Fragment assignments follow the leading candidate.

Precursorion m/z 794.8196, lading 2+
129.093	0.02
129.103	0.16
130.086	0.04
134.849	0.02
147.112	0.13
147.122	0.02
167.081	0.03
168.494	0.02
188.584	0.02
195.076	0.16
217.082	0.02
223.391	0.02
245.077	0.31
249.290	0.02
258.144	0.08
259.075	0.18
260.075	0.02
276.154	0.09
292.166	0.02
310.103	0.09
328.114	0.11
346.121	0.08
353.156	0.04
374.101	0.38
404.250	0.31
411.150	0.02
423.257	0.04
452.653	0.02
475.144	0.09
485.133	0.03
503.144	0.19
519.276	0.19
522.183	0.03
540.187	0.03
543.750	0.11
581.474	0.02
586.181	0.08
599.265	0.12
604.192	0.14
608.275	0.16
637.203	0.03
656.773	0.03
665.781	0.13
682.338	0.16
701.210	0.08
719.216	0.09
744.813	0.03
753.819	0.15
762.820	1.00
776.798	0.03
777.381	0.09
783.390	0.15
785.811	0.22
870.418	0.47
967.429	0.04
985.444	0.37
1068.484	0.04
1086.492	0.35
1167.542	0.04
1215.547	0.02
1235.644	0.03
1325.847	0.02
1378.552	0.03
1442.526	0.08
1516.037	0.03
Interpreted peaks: 129.103 = y1-H2O, 130.086 = y1-NH3, 147.112 = y1, 195.076 = b2-CH4SO, 217.082 = TD internal, 245.077 = DE internal, 258.144 = y2-H2O, 259.075 = b2, 276.154 = y2, 310.103 = b3-CH4SO, 328.114 = DET-H2O internal, 346.121 = DET internal, 374.101 = b3, 404.250 = y3, 485.133 = b4-H2O, 503.144 = b4, 519.276 = y4, 543.750 = y9²⁺, 586.181 = b5-H2O, 599.265 = y10-H2O²⁺, 604.192 = b5, 608.275 = y10²⁺, 656.773 = y11-H2O²⁺, 665.781 = y11²⁺, 682.338 = y5, 701.210 = b6-H2O, 719.216 = b6, 762.820 = precursor-CH4SO²⁺, 783.390 = y6, 785.811 = precursor-H2O²⁺, 870.418 = y7, 967.429 = y8-H2O, 985.444 = y8, 1068.484 = y9-H2O, 1086.492 = y9, 1215.547 = y10, 1442.526 = b12
Assignment: [Gln->pyro-Glu]-QM[Oxidation]DETDSTYDKEK [99%]
Chemical formula: C64H97N15O30S
Calculated mass: 1587.6246 Da
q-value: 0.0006
Measured neutral mass: 1587.625 Da
Stretches of unproven order: Q1-M2

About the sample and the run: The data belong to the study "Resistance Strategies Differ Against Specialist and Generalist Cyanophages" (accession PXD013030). Recorded for this sample: organism: Synechococcus; treatment: cyanophage infection. The proteins underwent trypsin digestion. The instrument in this experiment was Q Exactive; ions were fragmented by HCD.